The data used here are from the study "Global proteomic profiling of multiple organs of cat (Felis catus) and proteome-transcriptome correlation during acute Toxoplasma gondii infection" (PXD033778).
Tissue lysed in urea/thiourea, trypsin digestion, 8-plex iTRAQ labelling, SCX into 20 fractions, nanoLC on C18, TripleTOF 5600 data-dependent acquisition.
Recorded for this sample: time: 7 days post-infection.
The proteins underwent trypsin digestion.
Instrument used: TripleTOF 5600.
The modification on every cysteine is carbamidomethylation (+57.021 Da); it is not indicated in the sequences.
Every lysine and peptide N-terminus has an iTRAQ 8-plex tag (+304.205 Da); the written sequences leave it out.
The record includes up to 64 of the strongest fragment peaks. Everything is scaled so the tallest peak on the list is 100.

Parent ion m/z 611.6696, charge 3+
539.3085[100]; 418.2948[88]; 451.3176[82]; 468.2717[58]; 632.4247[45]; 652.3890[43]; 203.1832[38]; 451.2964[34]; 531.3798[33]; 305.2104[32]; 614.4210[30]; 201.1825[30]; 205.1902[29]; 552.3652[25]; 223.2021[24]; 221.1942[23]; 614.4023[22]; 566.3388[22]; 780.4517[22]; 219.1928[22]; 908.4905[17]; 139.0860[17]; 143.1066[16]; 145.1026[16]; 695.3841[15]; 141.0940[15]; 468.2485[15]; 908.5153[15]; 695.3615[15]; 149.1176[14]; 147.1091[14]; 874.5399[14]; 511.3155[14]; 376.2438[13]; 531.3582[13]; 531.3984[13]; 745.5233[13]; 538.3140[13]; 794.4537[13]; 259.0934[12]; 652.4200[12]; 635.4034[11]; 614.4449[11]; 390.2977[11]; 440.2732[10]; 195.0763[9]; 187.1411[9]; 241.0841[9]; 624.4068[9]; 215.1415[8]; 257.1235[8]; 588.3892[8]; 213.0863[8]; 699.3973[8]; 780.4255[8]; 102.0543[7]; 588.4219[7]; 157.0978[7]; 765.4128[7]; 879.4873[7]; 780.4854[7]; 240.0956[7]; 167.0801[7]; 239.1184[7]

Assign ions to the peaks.
102.0543 [imm(E)]; 305.2104 [tag ion]; 440.2732 [a1]; 451.3176 [y1]; 468.2717 [b1]; 511.3155 [a2]; 539.3085 [b2]; 566.3388 [y2]; 624.4068 [a3]; 652.3890 [b3]; 695.3841 [y3]; 780.4517 [b4]; 794.4537 [y4]; 908.5153 [b5]

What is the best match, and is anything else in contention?
YAIQQMVEDK
How sure: 99%

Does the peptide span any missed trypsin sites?
Count: 0.